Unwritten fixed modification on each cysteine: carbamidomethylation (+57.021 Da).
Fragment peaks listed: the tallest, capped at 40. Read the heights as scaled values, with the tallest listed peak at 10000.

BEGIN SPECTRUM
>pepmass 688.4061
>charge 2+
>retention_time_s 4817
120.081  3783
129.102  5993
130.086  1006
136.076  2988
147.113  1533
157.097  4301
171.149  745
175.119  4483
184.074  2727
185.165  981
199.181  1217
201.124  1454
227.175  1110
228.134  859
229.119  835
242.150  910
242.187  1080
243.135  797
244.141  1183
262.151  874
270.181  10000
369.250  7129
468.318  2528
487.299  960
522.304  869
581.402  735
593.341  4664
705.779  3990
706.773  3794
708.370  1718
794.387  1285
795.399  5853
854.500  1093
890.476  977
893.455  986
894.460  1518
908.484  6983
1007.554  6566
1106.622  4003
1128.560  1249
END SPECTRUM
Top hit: [Carbamyl]-LIVVLSDAFLSR
Confidence in the match: almost certain, 99%
Mass error: +7.7 ppm | From protein: Single Ig IL-1-related receptor (SIGIRR, Q6IA17) | Protein positions: 224-235 | Taxon: Homo sapiens | Measured neutral mass: 1374.798 Da | Stretches of unproven order: F9-L10
Matched peaks: 120.081 (Imm-F); 129.102 (a1); 157.097 (b1); 175.119 (y1); 201.124 (internal LS); 242.187 (a2); 244.141 (y2-H2O); 262.151 (y2); 270.181 (b2); 369.250 (b3); 468.318 (b4); 522.304 (y4); 581.402 (b5); 593.341 (y5); 708.370 (y6); 795.399 (y7); 854.500 (b8); 890.476 (y8-H2O); 908.484 (y8); 1007.554 (y9); 1106.622 (y10)

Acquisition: The material is from Homo sapiens. The sample: clinical group: histologically normal; time: adult; material: natural killer cells; extract: basic reversed-phase peptide fractionation; method: basic reversed-phase fractionation, LTQ Orbitrap Elite; fraction: 17. Digestion protease: trypsin. Note that fragmentation was by HCD.